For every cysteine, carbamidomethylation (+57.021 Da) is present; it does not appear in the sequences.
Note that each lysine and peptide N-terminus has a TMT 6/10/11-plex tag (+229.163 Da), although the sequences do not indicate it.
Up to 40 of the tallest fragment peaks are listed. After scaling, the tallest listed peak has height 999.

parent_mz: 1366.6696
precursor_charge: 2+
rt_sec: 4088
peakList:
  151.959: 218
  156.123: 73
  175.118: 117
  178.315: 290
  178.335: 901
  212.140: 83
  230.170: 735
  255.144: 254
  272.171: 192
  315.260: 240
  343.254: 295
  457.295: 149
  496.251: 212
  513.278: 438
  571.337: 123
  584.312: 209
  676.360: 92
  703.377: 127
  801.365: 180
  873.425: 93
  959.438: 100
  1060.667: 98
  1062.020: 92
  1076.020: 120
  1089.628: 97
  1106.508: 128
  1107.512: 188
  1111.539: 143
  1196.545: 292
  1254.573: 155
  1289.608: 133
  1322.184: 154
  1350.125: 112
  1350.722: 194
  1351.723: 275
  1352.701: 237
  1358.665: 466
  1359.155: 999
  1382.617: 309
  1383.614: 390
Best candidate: INNCKFDEFFSAGCAPGSPR - confident
Formula: C114[13C]8H184N30[15N]2O35S2
Backbone bonds with an ion: 11 of 19
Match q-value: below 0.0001
From protein: Serotransferrin (TF, Q29443)
Organism: Bos taurus
Residues whose order the peaks leave open: C4-D7, E8-F9, S11-A12, G13-C14, P16-S18
Marked peaks: [(175.118, "y_1"), (230.170, "intact tag"), (255.144, "y_2-NH3"), (272.171, "y_2"), (315.260, "a_1"), (343.254, "b_1"), (457.295, "b_2"), (496.251, "y_5-NH3"), (513.278, "y_5"), (571.337, "b_3"), (584.312, "y_6"), (801.365, "y_8"), (959.438, "y_10"), (1106.508, "y_11"), (1350.722, "b_7"), (1351.723, "b_7 iso1"), (1382.617, "y_13"), (1383.614, "y_13 iso1")]

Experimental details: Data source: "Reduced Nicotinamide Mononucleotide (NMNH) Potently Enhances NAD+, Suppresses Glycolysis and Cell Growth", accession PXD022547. The specimen is from Homo sapiens. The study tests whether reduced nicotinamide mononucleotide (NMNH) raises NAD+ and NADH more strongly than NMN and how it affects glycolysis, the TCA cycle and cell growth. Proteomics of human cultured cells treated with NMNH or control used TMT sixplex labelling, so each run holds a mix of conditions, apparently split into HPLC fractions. Experimental condition: material: cultured cells. Protease: trypsin. Measured on Orbitrap Fusion Lumos (HCD).